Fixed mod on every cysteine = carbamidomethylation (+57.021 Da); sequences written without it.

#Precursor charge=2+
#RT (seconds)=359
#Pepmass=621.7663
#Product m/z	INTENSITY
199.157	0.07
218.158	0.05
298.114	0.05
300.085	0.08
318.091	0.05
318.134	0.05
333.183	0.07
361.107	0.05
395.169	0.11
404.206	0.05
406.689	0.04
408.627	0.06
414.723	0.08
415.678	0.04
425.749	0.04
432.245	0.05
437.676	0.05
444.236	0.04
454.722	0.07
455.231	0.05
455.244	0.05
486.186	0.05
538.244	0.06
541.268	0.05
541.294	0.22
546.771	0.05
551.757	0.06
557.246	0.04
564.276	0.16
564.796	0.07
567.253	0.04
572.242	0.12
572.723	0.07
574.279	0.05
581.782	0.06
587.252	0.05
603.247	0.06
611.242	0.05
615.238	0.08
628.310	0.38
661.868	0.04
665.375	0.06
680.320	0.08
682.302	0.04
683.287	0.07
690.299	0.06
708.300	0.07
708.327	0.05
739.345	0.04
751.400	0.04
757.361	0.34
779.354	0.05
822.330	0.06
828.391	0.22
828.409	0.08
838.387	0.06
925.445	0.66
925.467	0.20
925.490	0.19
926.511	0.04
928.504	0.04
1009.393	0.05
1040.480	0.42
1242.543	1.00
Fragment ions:
| m/z | ion |
|---|---|
| 333.183 | y3+ +DAK |
| 404.206 | y4+ +A |
| 541.268 | y5+ +H |
| 628.310 | y6+ +S |
| 757.361 | y7+ +E |
| 828.391 | y8+ +A |
| 925.445 | y9+ +P |
| 1040.480 | y10+ +D |
| 318.091 | b3+ +DSD |
| 486.186 | b5+ +PA |
| 615.238 | b6+ +E |
| 739.345 | y7-H2O+ |
| 300.085 | b3-H2O+ |
| 395.169 | int. HADA |
Peptide call: DSDPAESHADAK
Confidence: almost certain, 99%
Other possibilities: none close
Modifications: none | Theoretical neutral mass: 1241.5160 Da | Backbone bonds with an ion: 8 of 11 | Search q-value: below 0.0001 | Precursor neutral mass: 1241.518 Da | Residues whose order the peaks leave open: D1-S2, D10-K12

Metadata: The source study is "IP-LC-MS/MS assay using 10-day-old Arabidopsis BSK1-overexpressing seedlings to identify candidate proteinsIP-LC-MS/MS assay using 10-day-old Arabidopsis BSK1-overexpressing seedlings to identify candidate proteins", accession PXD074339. Source species: Arabidopsis thaliana. The sample: material: seedlings; time: 10 days; extract: anti-GFP immunoprecipitation. The proteins underwent trypsin digestion. Precursors were fragmented using CID; instrument: timsTOF Pro.